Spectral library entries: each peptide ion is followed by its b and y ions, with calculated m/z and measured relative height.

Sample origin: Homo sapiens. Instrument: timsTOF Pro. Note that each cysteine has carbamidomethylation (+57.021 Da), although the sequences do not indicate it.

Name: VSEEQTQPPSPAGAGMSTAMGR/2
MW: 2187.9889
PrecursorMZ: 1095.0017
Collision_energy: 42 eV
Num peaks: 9
445.193 91 b4
622.298 93 y6
674.299 35 b6
802.358 68 b7
810.360 100 y8
1009.455 77 y11
1106.508 11 y12
1290.593 49 y14
1387.646 35 y15

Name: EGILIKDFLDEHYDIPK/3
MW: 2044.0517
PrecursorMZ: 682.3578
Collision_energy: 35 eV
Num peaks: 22
244.166 25 y2
300.155 49 b3
357.250 34 y3
386.703 58 y6 2+
451.224 55 y7 2+
472.277 38 y4
526.324 39 b5
635.340 49 y5
638.814 56 y10 2+
696.328 51 y11 2+
705.867 52 b12 2+
760.375 100 y12 2+
772.399 51 y6
816.917 38 y13 2+
844.912 24 b14 2+
873.459 52 y14 2+
901.441 52 y7
930.001 29 y15 2+
1016.468 24 y8
1129.552 28 y9
1144.625 21 b10
1273.667 49 b11

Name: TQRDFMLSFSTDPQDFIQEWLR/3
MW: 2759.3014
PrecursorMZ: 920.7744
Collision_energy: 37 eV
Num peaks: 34
288.203 26 y2
386.215 43 b3
474.282 69 y3
490.237 68 b8 2+
563.771 44 b9 2+
603.325 38 y4
607.287 16 b10 2+
657.811 66 b11 2+
666.341 100 y10 2+
715.324 59 b12 2+
723.854 32 y11 2+
731.383 61 y5
779.350 32 b6
827.880 52 b14 2+
844.468 94 y6
885.394 46 b15 2+
891.428 44 y14 2+
892.435 37 b7
958.928 48 b16 2+
979.467 70 b8
991.536 13 y7
1015.470 56 b17 2+
1057.007 68 y17 2+
1079.499 41 b18 2+
1106.563 51 y8
1126.535 45 b9
1144.020 48 b19 2+
1213.567 25 b10
1234.621 37 y9
1314.615 24 b11
1331.674 27 y10
1429.642 39 b12
1446.701 30 y11
1547.749 8 y12

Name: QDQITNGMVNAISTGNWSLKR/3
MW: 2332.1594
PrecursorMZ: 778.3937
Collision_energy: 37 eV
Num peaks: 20
244.093 79 b2
372.151 100 b3
485.235 39 b4
503.330 66 y4
581.322 18 y10 2+
723.397 51 y13 2+
757.348 6 b7
788.917 65 y14 2+
817.428 91 y15 2+
860.474 30 y7
874.449 53 y16 2+
888.388 43 b8
924.973 29 y17 2+
961.521 45 y8
981.515 59 y18 2+
987.456 39 b9
1045.544 45 y19 2+
1048.553 36 y9
1103.058 54 y20 2+
1161.637 70 y10

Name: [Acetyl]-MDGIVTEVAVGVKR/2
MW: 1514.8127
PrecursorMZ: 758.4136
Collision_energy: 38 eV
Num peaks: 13
346.107 54 b3
459.191 58 b4
459.304 42 y4
558.259 45 b5
558.372 38 y5
629.409 77 y6
728.478 47 y7
788.349 24 b7
857.520 17 y8
887.418 44 b8
958.568 34 y9
1057.636 100 y10
1170.720 45 y11

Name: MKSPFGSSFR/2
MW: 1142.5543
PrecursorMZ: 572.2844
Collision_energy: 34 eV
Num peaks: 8
260.143 85 b2
322.187 80 y2
347.175 57 b3
496.251 93 y4
553.273 100 y5
700.341 61 y6
797.394 83 y7
884.426 90 y8

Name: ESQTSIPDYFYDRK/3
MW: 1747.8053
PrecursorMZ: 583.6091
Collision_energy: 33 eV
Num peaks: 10
303.214 51 y2
345.140 43 b3
446.222 37 y6 2+
503.735 78 y7 2+
552.261 100 y8 2+
581.304 56 y4
728.373 40 y5
891.436 36 y6
1006.463 39 y7
1103.516 74 y8

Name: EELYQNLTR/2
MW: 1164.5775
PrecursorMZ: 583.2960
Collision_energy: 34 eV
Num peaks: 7
259.092 35 b2
389.251 38 y3
503.294 58 y4
631.352 100 y5
794.416 94 y6
907.500 50 y7
1036.542 27 y8

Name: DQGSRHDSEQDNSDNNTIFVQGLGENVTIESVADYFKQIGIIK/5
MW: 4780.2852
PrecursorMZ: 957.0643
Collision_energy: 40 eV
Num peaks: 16
301.114 100 b3
570.737 85 b10 2+
685.272 58 b12 2+
786.301 67 b14 2+
900.344 89 b16 2+
913.009 87 y16 2+
950.868 63 b17 2+
1007.410 71 b18 2+
1080.944 66 b19 2+
1084.086 75 y19 2+
1112.597 29 y20 2+
1130.479 89 b20 2+
1194.508 81 b21 2+
1197.649 84 y22 2+
1311.213 25 y24 2+
1372.593 72 b25 2+

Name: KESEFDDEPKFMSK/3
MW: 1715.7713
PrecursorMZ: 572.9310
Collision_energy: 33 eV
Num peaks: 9
365.185 57 y3
621.288 53 b5
622.287 76 y10 2+
640.349 18 y5
737.401 38 y6
742.324 100 b12 2+
851.342 37 b7
866.444 16 y7
981.471 75 y8

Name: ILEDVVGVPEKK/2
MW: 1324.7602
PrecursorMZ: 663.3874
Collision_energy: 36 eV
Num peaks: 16
227.175 25 b2
275.208 59 y2
356.218 52 b3
404.250 35 y3
471.245 45 b4
501.303 55 y4
570.313 56 b5
600.372 49 y5
657.393 48 y6
669.382 42 b6
726.403 41 b7
756.461 100 y7
855.530 35 y8
970.557 45 y9
1099.599 28 y10
1212.683 28 y11

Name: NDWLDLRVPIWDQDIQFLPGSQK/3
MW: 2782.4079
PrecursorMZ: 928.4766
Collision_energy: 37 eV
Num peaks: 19
416.156 45 b3
452.748 100 y8 2+
506.764 69 b8 2+
516.278 86 y5
529.241 50 b4
611.833 91 b10 2+
629.362 43 y6
644.267 47 b5
776.430 38 y7
781.386 53 y13 2+
883.928 42 b14 2+
886.454 55 y15 2+
904.489 67 y8
913.453 8 b7
940.471 62 b15 2+
1012.521 40 b8
1128.095 44 y19 2+
1222.658 36 b10
1408.737 8 b11

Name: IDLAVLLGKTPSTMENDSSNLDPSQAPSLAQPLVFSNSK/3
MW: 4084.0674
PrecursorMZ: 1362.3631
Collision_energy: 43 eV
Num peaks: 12
582.288 46 y5
625.392 48 b6
681.357 88 y6
793.930 64 y15 2+
885.973 72 y17 2+
891.493 38 y8
1019.552 49 y9
1158.075 93 b22 2+
1201.595 85 y23 2+
1206.602 83 b23 2+
1349.666 59 b26 2+
1441.708 100 b28 2+

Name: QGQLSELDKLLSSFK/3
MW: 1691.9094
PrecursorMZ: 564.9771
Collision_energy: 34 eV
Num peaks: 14
381.213 27 y3
411.758 73 y7 2+
468.245 21 y4
469.271 77 y8 2+
525.813 58 y9 2+
581.329 100 y5
633.851 49 y11 2+
694.413 56 y6
754.422 41 y13 2+
822.508 40 y7
937.535 18 y8
1050.619 31 y9
1179.662 42 y10
1266.694 31 y11